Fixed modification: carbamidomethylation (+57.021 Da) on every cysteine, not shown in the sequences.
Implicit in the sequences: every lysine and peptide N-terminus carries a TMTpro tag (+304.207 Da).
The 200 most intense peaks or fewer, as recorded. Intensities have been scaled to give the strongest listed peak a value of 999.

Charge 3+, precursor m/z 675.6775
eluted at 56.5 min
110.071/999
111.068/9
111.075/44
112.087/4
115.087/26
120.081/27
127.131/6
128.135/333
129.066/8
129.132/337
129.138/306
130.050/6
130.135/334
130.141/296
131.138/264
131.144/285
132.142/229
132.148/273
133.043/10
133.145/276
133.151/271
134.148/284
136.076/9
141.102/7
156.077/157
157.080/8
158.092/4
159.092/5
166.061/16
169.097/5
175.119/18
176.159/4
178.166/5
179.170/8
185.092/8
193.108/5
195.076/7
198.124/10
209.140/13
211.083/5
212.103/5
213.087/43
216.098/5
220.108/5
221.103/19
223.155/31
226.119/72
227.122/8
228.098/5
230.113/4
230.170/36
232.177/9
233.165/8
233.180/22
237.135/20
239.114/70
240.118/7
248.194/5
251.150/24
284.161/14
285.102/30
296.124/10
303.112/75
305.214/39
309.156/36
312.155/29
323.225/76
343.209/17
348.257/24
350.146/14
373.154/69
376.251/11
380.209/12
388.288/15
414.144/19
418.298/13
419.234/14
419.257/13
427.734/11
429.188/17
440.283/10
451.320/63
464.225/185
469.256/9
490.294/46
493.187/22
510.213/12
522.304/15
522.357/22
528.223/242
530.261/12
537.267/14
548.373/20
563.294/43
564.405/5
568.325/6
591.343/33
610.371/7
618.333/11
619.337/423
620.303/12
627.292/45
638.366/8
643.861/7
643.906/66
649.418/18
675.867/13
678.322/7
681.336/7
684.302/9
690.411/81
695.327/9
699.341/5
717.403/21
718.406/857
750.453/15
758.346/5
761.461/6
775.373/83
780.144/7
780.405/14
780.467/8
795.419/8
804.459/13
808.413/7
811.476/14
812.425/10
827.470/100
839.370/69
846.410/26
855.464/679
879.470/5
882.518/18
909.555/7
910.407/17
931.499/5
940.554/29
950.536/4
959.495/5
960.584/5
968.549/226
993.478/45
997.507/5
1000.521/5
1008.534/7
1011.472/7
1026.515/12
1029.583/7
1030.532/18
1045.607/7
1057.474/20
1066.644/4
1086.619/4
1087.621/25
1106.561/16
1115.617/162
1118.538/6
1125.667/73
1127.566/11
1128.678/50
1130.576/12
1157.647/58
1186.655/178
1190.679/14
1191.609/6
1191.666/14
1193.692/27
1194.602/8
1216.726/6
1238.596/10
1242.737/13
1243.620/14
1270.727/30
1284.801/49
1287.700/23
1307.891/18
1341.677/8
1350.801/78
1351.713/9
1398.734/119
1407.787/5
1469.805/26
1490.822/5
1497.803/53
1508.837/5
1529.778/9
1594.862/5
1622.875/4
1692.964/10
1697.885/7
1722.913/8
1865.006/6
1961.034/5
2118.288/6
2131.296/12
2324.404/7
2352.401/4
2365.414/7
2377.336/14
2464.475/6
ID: GGAEVHIFAPDVPQM[+15.9949]H
Match probability: 99%
Not ruled out: none
Formula: C84[13C]7H138N22[15N]2O26S | Theoretical neutral mass: 2024.0110 Da | Matched intensity: 84% | Backbone bonds with an ion: 13 of 15 | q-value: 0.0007 | Residues the ladder does not order: G1-G2, P10-D11
Peak labels:
110.071  Imm-H
111.075  Imm-H 13C
120.081  Imm-F
127.131  tag reporter
128.135  tag reporter
129.066  int GA
129.132  tag reporter
129.138  tag reporter
130.135  tag reporter
130.141  tag reporter
131.138  tag reporter
131.144  tag reporter
132.142  tag reporter
132.148  tag reporter
133.145  tag reporter
133.151  tag reporter
134.148  tag reporter
141.102  int AP-CO
156.077  y1
157.080  y1 13C
169.097  int AP
185.092  int PD-CO
198.124  int PQ-CO
209.140  int VH-CO
213.087  int PD
223.155  int HI-CO
226.119  int PQ
227.122  int PQ 13C
237.135  int VH
239.114  y2-CH4SO
240.118  y2-CH4SO 13C
251.150  int HI
285.102  y2-H2O
303.112  y2
305.214  cleaved tag
312.155  int PDV
373.154  int PQM[+15.9949]
414.144  y3-NH3
419.234  b6-H2O 2+
419.257  b2
464.225  y4-CH4SO
469.256  int HIFA
490.294  b3
510.213  y4-H2O
528.223  y4
537.267  int PDVPQ
563.294  y5-CH4SO
591.343  a4
619.337  b4
627.292  y5
678.322  y6-CH4SO
684.302  int PDVPQM[+15.9949]
690.411  a5
718.406  b5
775.373  y7-CH4SO
827.470  a6
839.370  y7
846.410  y8-CH4SO
855.464  b6
910.407  y8
940.554  a7
950.536  b7-H2O
968.549  b7
993.478  y9-CH4SO
1057.474  y9
1087.621  a8
1106.561  y10-CH4SO
1115.617  b8
1186.655  b9
1243.620  y11-CH4SO
1398.734  b11
1469.805  a12
1497.803  b12
1594.862  b13
1722.913  b14

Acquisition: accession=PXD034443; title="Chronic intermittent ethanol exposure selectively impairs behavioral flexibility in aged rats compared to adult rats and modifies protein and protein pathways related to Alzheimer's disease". Source species: Rattus norvegicus. The peptides result from digestion with trypsin. Mass spectrometer: Q Exactive HF.